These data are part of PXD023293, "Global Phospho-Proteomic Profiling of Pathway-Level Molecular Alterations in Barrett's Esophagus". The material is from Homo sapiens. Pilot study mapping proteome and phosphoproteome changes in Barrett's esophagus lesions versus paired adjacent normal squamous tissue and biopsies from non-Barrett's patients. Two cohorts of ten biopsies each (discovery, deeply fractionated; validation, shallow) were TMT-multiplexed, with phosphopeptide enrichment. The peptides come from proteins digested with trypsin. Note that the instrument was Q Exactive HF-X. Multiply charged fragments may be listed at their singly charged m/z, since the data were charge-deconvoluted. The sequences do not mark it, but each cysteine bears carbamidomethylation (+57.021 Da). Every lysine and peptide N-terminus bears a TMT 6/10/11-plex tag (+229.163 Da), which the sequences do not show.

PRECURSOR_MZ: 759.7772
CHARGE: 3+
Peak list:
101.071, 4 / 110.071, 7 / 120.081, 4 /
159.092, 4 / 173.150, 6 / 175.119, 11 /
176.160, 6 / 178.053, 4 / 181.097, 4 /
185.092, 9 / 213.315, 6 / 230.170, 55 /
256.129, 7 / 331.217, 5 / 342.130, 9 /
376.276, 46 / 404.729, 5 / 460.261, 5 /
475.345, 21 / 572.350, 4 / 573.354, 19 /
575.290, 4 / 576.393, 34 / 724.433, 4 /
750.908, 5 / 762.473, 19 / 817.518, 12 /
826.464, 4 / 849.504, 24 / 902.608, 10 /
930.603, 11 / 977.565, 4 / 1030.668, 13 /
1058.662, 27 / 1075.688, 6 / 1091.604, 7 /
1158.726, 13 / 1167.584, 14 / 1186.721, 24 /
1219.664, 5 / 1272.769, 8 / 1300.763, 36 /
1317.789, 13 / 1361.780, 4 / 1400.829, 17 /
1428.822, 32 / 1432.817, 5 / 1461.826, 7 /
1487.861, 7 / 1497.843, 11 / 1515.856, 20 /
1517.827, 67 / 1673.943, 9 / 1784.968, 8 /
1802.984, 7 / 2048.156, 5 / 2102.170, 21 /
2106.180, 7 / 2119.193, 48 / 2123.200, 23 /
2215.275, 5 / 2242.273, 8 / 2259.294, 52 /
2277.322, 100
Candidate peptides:
1. TEKLQQNQSWTVK [0.99]
Modified residues: only the fixed ones | Precursor error: +0.0 ppm | Bonds covered: 12 of 12
Identified fragments: y(1)+ = 376.276 | y(2)+ = 475.345 | y(3)+ = 576.393 | y(4)+ = 762.473 | y(5)+ = 849.504 | y(6)+ = 977.565 | y(7)+ = 1091.604 | y(8)+ = 1219.664 | b(1)+ = 331.217 | b(2)+ = 460.261 | b(3)+ = 817.518 | b(4)+ = 930.603 | b(5)+ = 1058.662 | b(6)+ = 1186.721 | b(7)+ = 1300.763 | b(8)+ = 1428.822 | b(9)+ = 1515.856 | b(11)+ = 1802.984 | b(9)-H2O+ = 1497.843 | b(11)-H2O+ = 1784.968 | a(4)+ = 902.608 | a(5)+ = 1030.668 | a(6)+ = 1158.726 | a(7)+ = 1272.769 | a(8)+ = 1400.829 | a(9)+ = 1487.861 | precursor+ = 2277.322 | immonium Q = 101.071 | immonium W = 159.092 | tag ion = 230.170